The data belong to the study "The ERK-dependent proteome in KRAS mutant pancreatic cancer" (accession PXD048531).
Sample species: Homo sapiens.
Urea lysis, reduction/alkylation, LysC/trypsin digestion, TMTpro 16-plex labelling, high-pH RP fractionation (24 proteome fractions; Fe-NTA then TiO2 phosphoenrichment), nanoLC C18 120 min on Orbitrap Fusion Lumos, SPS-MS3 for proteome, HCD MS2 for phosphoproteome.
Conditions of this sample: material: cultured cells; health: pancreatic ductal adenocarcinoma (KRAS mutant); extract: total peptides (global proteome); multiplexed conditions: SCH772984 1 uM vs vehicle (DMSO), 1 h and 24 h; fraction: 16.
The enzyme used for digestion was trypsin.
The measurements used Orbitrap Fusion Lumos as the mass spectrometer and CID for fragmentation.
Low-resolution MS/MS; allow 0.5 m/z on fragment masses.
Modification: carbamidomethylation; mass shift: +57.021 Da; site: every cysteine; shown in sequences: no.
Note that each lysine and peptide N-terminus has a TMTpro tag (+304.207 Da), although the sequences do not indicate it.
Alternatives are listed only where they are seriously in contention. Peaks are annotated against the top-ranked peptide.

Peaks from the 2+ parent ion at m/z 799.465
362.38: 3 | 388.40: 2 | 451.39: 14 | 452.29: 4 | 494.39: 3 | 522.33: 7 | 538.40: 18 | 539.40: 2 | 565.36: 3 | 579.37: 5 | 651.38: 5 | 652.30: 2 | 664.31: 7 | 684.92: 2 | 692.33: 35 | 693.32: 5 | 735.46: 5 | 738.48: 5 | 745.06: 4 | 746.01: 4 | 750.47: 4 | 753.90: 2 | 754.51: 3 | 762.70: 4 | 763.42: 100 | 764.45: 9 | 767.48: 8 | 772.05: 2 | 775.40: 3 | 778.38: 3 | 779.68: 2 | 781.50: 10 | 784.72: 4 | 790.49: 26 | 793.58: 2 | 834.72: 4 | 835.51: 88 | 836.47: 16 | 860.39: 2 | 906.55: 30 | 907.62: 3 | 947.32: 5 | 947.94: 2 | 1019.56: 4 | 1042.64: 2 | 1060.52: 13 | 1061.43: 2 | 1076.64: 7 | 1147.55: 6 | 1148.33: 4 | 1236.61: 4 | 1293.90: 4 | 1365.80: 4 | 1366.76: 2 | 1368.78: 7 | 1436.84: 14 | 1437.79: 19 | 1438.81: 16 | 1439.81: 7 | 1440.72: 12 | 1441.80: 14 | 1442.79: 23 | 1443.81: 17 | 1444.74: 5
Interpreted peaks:
- 451.39: y1 +K
- 538.40: y2 +S
- 651.38: y3 +L
- 738.48: y4 +S
- 835.51: y5 +P
- 906.55: y6 +A
- 1019.56: y7 +L
- 1076.64: y8 +G
- 1236.61: y9 +C
- 362.38: b1 +G
- 522.33: b2 +C
- 579.37: b3 +G
- 692.33: b4 +L
- 763.42: b5 +A
- 860.39: b6 +P
- 1060.52: b8 +SL
- 1147.55: b9 +S
- 1042.64: b8-H2O
- 494.39: a2
- 664.31: a4
- 735.46: a5
- 790.49: prec-H2O++
- 452.29: y1 13C
- 539.40: y2 13C
- 652.30: y3 13C
- 693.32: b4 13C
- 764.45: b5 13C
- 836.47: y5 13C
- 907.62: y6 13C
- 1061.43: b8 13C
Interpretation: GCGLAPSLSK [secure]
Mods: only the fixed ones
Formula: C57[13C]14H122N14[15N]4O20S
Monoisotopic mass: 1596.9155 Da
Bond coverage: 9 of 9
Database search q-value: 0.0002
Protein match: Homeobox protein Hox-C10 (HOXC10, Q9NYD6)
Position in protein: 46-55
Taxon: Homo sapiens
Neutral mass: 1596.915 Da